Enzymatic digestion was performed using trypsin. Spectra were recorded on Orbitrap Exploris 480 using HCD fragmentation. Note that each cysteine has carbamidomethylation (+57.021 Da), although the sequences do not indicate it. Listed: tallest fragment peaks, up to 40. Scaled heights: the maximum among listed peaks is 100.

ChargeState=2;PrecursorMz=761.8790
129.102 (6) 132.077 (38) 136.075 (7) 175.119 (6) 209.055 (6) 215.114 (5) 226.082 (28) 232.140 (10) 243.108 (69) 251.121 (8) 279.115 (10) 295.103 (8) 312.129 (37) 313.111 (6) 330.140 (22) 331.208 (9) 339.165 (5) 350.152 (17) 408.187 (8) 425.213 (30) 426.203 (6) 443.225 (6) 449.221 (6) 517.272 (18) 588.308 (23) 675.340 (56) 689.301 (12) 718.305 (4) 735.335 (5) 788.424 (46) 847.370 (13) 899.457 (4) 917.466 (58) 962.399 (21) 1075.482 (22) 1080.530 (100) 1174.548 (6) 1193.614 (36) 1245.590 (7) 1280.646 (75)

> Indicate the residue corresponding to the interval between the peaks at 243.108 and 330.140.
A gap of 87.032 fits serine (S), residue mass 87.032.

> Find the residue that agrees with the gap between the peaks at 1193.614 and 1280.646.
The match is serine (S): gap 87.032, residue mass 87.032.

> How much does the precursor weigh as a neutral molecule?
By the relation M = (m/z − 1.00728) × 2, M is 1521.743 Da.

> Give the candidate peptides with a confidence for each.
NQSLYELSAGEVGR
Estimated confidence: almost certain, 99%

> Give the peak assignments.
{"136.08": "immonium Y", "175.12": "y(1)", "215.11": "a(2)", "226.08": "b(2)-NH3", "232.14": "y(2)", "243.11": "b(2)", "312.13": "b(3)-H2O", "313.11": "b(3)-NH3", "330.14": "b(3)", "331.21": "y(3)", "425.21": "b(4)-H2O", "443.23": "b(4)", "517.27": "y(5)", "588.31": "y(6)", "675.34": "y(7)", "718.31": "b(6)-NH3", "735.34": "b(6)", "788.42": "y(8)", "899.46": "y(9)-H2O", "917.47": "y(9)", "1080.53": "y(10)", "1193.61": "y(11)", "1280.65": "y(12)"}
Likely also present: FMAVIDGTPECQR [z=2] - b(2) 279.12, b(3) 350.15, b(4) 449.22, y(5) 689.30, y(7) 847.37, y(8) 962.40, y(9) 1075.48, y(10) 1174.55, y(11) 1245.59